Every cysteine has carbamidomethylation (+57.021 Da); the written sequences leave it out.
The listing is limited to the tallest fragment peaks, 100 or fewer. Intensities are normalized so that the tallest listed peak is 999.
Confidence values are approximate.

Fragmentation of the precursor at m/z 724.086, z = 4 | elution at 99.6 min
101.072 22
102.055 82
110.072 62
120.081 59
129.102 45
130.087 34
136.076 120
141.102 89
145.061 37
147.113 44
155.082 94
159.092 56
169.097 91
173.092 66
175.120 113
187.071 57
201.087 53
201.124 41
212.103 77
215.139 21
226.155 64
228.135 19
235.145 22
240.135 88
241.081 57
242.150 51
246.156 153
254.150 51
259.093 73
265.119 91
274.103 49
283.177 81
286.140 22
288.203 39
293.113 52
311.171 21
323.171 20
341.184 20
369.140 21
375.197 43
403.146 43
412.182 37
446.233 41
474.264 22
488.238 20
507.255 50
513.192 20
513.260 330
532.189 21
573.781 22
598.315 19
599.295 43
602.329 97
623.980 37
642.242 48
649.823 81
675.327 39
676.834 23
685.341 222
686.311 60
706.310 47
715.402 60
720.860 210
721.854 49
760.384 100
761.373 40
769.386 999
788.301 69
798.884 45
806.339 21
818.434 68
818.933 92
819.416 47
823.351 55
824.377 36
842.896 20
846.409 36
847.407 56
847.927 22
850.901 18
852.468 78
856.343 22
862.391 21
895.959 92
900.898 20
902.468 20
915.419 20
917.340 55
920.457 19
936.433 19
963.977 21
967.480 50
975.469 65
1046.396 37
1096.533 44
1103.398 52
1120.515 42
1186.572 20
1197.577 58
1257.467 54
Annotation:
y1	175.120
y2	246.156
y3	375.197
y4	474.264
y5	602.329
y6	715.402
y7	852.468
y8	967.480
y8³⁺	323.171
y9	1096.533
y10	1197.577
y10²⁺	599.295
y11²⁺	649.823
y12²⁺	685.341
y13²⁺	720.860
y14²⁺	769.386
y14³⁺	513.260
y15²⁺	818.933
y17²⁺	895.959
b2	145.061
b3	274.103
b4	403.146
b5	532.189
b8	788.301
b9	917.340
b10	1046.396
b11	1103.398
b13	1257.467
y12-NH3²⁺	676.834
y14-H2O²⁺	760.384
b6-H2O	642.242
PA-CO internal	141.102
GP internal	155.082
PA internal	169.097
AT internal	173.092
GE internal	187.071
AE internal	201.087
GPG internal	212.103
QV internal	228.135
PAA internal	240.135
EE-H2O internal	241.081
IQ internal	242.150
PGV internal	254.150
EE internal	259.093
GPGV internal	311.171
PAAT internal	341.184
imm. Q	101.072
imm. E	102.055
imm. H	110.072
Candidates, best first:
1. SGEEEQGAEEGPGVPAATTEDHIQVEAR, 99%
PTMs: none | Source protein: Piezo-type mechanosensitive ion channel component 1 (PIEZO1, Q92508) | Order not shown by the fragments: S1-G2, Q6-A8, P12-G13

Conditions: The analysed material came from Homo sapiens. The sample: material: colorectal tissue, microdissected cells (FFPE); clinical group: adenoma. Enzymatic digestion was performed using trypsin. Frag. method: HCD.